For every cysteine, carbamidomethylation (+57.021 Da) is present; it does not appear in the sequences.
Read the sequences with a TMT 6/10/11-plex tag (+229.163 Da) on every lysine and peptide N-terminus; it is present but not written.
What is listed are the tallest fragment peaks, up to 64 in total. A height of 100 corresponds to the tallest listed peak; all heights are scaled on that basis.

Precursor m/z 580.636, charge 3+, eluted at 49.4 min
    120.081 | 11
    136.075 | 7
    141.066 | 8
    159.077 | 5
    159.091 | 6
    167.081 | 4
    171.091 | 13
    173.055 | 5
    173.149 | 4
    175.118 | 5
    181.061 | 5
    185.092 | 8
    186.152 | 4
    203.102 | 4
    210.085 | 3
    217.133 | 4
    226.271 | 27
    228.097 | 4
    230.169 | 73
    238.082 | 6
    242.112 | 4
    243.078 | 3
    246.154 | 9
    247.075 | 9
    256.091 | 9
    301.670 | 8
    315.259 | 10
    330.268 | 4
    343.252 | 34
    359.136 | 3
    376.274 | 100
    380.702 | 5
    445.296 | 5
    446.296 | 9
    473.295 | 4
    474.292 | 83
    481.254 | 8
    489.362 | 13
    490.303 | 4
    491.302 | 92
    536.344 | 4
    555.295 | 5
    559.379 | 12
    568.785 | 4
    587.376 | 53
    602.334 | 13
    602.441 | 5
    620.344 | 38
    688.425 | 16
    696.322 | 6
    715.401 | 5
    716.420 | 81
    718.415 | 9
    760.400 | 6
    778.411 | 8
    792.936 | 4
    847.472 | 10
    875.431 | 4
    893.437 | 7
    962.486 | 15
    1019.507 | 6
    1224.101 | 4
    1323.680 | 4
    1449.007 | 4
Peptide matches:
- LMIEMDGTEN(deam)K [very strong]
Theoretical neutral mass: 1738.8887 Da; Intensity explained: 75%; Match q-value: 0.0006; Protein: Alpha-enolase (ENO1, P06733); Residues: 93-103; Organism: Homo sapiens; Observed mass: 1738.886 Da; Order not fixed by the main ion series: none
Annotated peaks: 141.07: int(GT-H2O) | 159.08: int(GT) | 173.06: int(DG) | 230.17: tag ion | 246.15: y2++ | 247.08: int(MD) | 301.67: y3-H2O++ | 315.26: a1 | 343.25: b1 | 376.27: y1 | 380.70: y5-H2O++ | 446.30: a2 | 474.29: b2 | 491.30: y2 | 559.38: a3 | 587.38: b3 | 602.33: y3-H2O | 620.34: y3 | 688.43: a4 | 716.42: b4 | 760.40: y5-H2O | 778.41: y5 | 875.43: y6-H2O | 893.44: y6 | 962.49: b6 | 1019.51: b7

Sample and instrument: Species sampled: Homo sapiens. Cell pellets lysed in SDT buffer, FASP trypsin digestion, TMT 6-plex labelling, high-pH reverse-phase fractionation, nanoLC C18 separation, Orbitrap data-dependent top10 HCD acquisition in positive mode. Sample conditions: strain: SaOS-2; material: osteosarcoma cells; tmt mix: MST4 overexpression and empty vector control, three replicates each. Cleaved with trypsin. These are HCD spectra acquired on Orbitrap Fusion.